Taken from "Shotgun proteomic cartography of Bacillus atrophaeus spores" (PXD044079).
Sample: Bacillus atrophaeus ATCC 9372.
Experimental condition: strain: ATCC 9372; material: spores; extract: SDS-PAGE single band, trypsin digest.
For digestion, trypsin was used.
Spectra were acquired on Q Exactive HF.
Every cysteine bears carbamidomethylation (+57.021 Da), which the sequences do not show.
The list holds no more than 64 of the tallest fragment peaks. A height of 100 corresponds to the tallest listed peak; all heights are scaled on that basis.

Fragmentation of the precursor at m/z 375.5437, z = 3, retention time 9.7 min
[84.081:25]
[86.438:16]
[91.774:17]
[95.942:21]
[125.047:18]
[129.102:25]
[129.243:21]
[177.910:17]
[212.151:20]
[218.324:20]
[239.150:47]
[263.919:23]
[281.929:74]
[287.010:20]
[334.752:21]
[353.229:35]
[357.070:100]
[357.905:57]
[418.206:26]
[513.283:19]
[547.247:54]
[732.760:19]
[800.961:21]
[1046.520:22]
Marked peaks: 418.21: y3 +NER, 547.25: y4 +E, 513.28: y8^2, 353.23: b3 +VRP, 239.15: b2-NH3, 84.08: immonium K-NH3
Peptide: VRPPKENER (99%)
PTMs: none
Elemental formula: C47H81N17O15
Bonds covered: 4 of 8